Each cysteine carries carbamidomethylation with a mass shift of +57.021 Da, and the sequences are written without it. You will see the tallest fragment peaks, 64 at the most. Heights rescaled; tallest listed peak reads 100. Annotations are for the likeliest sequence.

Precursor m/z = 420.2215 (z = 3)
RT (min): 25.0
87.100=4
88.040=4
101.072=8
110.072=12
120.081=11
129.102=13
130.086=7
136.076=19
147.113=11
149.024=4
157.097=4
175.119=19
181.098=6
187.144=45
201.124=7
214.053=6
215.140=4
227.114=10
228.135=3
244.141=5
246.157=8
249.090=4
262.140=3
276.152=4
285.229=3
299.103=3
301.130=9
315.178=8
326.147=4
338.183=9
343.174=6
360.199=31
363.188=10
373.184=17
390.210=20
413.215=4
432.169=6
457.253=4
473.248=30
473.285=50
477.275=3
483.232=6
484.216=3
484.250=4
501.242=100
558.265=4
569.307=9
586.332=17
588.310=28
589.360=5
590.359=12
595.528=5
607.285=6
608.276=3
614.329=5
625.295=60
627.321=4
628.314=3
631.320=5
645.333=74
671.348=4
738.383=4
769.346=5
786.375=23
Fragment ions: y1+ = 175.119; y2+ = 246.157; y3+ = 360.199; y4+ = 473.285; y5+ = 588.310; y6+ = 645.333; b2+ = 244.141; b3+ = 373.184; b4+ = 501.242; b5+ = 614.329; b6+ = 671.348; b7+ = 786.375; y3-NH3+ = 343.174; y6-H2O+ = 627.321; b2-NH3+ = 227.114; b4-H2O+ = 483.232; b4-NH3+ = 484.216; b7-NH3+ = 769.346; a4+ = 473.248; a5+ = 586.332; LN internal = 228.135; Imm-D = 88.040; Imm-Q = 101.072
Sequence: SREQIGDLNAR
How sure: high, 99%
Elemental formula: C50H87N19O19
Calculated mass: 1257.6426 Da
Error: +0.1 ppm
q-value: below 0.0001
Precursor neutral mass: 1257.643 Da
Order not fixed by the main ion series: S1-R2

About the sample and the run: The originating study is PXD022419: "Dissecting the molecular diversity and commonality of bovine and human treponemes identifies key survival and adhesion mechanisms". Recorded for this sample: organism: Treponema phagedenis; material: cell pellet. Proteolysis: trypsin. The experiment used Q Exactive as its mass spectrometer.